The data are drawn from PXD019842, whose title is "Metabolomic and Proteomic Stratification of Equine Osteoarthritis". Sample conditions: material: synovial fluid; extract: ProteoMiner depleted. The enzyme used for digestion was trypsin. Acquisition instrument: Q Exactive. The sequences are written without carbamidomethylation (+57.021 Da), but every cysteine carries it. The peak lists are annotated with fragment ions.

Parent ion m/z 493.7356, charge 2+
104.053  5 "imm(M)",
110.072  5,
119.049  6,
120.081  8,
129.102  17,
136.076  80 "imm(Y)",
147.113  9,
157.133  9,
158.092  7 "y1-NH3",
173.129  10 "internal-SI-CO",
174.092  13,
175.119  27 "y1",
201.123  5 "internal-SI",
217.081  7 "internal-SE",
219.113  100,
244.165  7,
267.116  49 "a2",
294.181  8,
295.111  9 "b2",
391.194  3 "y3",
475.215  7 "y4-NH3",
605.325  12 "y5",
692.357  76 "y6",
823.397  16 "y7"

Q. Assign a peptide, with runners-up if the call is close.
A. YMSITSER (confidence 99%)

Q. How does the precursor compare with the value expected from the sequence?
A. The error is +2.8 ppm relative to the theoretical m/z of 493.7342.

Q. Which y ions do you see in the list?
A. y1, y3, y5, y6 and y7.

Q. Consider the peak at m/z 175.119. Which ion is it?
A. m/z 175.119: y1, the last residue (R), charge 1+.